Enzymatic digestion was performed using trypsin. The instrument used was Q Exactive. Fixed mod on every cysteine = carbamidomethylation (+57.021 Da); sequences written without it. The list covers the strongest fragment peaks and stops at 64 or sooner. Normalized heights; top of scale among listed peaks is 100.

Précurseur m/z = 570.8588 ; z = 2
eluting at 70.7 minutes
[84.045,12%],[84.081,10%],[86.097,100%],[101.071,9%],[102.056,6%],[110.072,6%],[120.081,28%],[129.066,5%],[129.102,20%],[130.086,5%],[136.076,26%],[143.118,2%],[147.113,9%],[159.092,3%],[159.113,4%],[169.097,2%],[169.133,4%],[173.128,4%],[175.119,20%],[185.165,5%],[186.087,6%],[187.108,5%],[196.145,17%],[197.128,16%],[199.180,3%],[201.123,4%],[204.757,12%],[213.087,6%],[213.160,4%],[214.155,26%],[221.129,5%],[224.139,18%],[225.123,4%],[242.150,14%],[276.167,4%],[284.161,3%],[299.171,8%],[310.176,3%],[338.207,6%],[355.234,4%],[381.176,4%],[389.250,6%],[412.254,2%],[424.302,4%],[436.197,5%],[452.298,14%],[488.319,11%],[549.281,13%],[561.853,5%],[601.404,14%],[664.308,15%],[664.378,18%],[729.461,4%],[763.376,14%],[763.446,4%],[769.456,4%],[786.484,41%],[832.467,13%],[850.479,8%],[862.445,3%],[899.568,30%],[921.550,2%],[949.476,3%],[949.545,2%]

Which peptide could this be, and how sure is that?
QLIGQIVLTR, confident, 99%

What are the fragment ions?
84.045  Imm-Q-NH3
86.097  Imm-L/I
101.071  a1
175.119  y1
185.165  int IV-CO
186.087  int GQ
213.160  int IV
214.155  a2
224.139  b2-H2O
225.123  b2-NH3
242.150  b2
276.167  y2
299.171  int IGQ
338.207  b3-NH3
355.234  b3
389.250  y3
412.254  b4
488.319  y4
561.853  prec-H2O++
601.404  y5
729.461  y6
769.456  y7-NH3
786.484  y7
899.568  y8